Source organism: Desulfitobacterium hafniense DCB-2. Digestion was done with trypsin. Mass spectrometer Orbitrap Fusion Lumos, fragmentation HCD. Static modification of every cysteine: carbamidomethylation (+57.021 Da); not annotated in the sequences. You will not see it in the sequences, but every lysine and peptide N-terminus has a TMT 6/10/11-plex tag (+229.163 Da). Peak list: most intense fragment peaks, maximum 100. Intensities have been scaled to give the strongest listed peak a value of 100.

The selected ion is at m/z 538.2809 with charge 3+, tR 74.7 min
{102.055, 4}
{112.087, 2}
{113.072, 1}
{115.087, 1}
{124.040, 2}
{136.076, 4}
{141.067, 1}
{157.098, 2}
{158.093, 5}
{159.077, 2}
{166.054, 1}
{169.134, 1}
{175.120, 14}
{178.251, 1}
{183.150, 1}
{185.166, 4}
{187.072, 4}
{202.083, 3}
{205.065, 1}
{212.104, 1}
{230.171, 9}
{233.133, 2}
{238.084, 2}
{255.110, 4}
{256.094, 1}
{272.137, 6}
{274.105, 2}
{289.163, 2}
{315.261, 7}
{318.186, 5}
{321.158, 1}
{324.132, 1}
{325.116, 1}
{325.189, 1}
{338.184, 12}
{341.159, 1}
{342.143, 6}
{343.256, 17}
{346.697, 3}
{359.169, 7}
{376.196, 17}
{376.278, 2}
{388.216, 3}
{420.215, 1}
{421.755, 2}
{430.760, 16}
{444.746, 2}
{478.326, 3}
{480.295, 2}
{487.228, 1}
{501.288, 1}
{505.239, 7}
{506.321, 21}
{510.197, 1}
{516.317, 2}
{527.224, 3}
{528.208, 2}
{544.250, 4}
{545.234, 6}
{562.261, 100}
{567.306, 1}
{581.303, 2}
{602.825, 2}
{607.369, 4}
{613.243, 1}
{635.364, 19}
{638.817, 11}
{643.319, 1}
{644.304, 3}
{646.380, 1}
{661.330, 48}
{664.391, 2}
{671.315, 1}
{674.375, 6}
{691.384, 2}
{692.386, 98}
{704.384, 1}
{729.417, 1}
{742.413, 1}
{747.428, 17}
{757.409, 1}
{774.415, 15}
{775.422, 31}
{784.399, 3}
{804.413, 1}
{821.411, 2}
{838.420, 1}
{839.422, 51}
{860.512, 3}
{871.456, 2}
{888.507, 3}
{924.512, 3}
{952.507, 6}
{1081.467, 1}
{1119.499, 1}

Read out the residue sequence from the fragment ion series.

The precursor appears at m/z 538.2809 with charge 3+; its neutral mass is 1611.821 Da.

y series, reading in from the C-terminus, initial value water plus a proton (19.018):
y1 175.120: +156.102 = R
y2 289.163: +114.043 = N
y3 376.196: +87.033 = S
y4 505.239: +129.043 = E
y5 562.261: +57.022 = G
y6 661.330: +99.069 = V
y7 774.415: +113.085 = L/I
Subtract the last y ion from the whole peptide (MH+): 838.41 = an unresolved gap

In the b series, reading runs from the N-terminus and begins at a proton (1.007):
b1 343.256: +342.249 = L/I with the terminal +229.16
b2 506.321: +163.065 = Y
b3 635.364: +129.043 = E
b4 692.386: +57.022 = G
b5 839.422: +147.036 = M(+15.99)
b6 952.507: +113.085 = L/I

With a calculated mass of 1611.813 Da, IYEGM[Oxidation]IVGESNR is the matched peptide. Telling L from I takes more than these masses.

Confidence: 99%
Assigned peaks:
  102.055 E immonium
  112.087 R-NH3 immonium
  136.076 Y immonium
  157.098 internal VG
  158.093 y1-NH3
  159.077 internal EG-CO
  175.120 y1
  187.072 internal EG
  202.083 internal SN
  205.065 internal GM[Oxidation]
  230.171 tag ion
  256.094 internal GES-H2O
  272.137 y2-NH3
  274.105 internal GES
  289.163 y2
  315.261 a1
  343.256 b1
  359.169 y3-NH3
  376.196 y3
  478.326 a2
  487.228 y4-H2O
  505.239 y4
  506.321 b2
  544.250 y5-H2O
  545.234 y5-NH3
  562.261 y5
  607.369 a3
  635.364 b3
  643.319 y6-H2O
  644.304 y6-NH3
  661.330 y6
  664.391 a4
  674.375 b4-H2O
  692.386 b4
  774.415 y7
  775.422 b5-CH4SO
  821.411 b5-H2O
  839.422 b5
  888.507 b6-CH4SO
  924.512 a6
  952.507 b6